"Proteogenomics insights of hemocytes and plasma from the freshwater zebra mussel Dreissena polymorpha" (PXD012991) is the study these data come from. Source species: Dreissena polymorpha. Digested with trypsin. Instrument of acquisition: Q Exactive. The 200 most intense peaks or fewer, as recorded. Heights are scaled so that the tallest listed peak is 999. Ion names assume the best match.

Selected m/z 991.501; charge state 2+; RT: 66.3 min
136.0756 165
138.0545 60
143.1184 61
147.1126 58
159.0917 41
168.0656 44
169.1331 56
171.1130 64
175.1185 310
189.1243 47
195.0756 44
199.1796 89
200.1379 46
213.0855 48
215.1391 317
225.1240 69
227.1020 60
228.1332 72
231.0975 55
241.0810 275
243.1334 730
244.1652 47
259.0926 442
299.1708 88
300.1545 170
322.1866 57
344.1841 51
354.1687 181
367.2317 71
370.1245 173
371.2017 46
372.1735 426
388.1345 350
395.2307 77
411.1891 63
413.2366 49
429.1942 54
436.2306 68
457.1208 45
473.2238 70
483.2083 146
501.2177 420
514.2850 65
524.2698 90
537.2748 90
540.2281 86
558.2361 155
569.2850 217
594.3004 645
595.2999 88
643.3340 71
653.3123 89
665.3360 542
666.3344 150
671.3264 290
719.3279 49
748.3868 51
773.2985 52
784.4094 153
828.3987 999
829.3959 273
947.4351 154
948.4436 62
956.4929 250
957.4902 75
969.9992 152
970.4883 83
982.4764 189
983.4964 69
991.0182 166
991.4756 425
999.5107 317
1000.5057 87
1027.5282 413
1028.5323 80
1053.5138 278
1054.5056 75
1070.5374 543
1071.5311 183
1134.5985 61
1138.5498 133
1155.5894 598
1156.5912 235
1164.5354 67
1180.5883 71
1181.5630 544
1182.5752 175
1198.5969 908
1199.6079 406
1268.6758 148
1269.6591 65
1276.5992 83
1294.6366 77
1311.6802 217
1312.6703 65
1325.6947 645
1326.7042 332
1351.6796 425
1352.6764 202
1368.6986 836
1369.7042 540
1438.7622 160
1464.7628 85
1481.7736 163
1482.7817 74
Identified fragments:
m/z 136.08: immonium Y
m/z 143.12: int. LG-CO
m/z 171.11: int. LG
m/z 175.12: y1
m/z 215.14: a2
m/z 225.12: b2-H2O
m/z 231.10: int. EE-CO
m/z 241.08: int. EE-H2O
m/z 243.13: b2
m/z 259.09: int. EE
m/z 299.17: int. GIQ
m/z 300.15: int. ELG
m/z 322.19: y2
m/z 344.18: a3
m/z 354.17: b3-H2O
m/z 370.12: int. EEE-H2O
m/z 371.20: int. QAK(+43.01)
m/z 372.17: b3
m/z 388.13: int. EEE
m/z 413.24: int. ELGI
m/z 429.19: int. EELG
m/z 436.23: y3
m/z 473.22: a4
m/z 483.21: b4-H2O
m/z 501.22: b4
m/z 537.27: y4
m/z 569.29: b10-NH3 2+
m/z 594.30: y5
m/z 595.30: y5 isotope
m/z 653.31: b6-H2O
m/z 665.34: y6
m/z 666.33: y6 isotope
m/z 671.33: b6
m/z 784.41: b7
m/z 828.40: y7
m/z 829.40: y7 isotope
m/z 982.48: y8-NH3
m/z 983.50: b9
m/z 999.51: y8
m/z 1000.51: y8 isotope
m/z 1053.51: y9-NH3
m/z 1070.54: y9
m/z 1180.59: y10-H2O
m/z 1181.56: y10-NH3
m/z 1182.58: y10-NH3 isotope
m/z 1198.60: y10
m/z 1199.61: y10 isotope
m/z 1294.64: y11-NH3
m/z 1311.68: y11
m/z 1351.68: y12-NH3
m/z 1352.68: y12-NH3 isotope
m/z 1368.70: y12
m/z 1369.70: y12 isotope
m/z 1464.76: y13-NH3
m/z 1481.77: y13
m/z 1482.78: y13 isotope
Best match: IEEELGIQAK(+43.01)YAGTNFR
Conf.: high, 90%
Lower-ranked matches: none found
Modifications: carbamylation on K10; Chemical formula: C87H136N24O29; Monoisotopic mass: 1980.9905 Da; Share of listed intensity explained: 70%; Bond coverage: 15 of 16; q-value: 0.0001; Protein: Enolase (DPMN_159151, A0A9D4IQG2); Location: 414-430; Observed mass: 1980.987 Da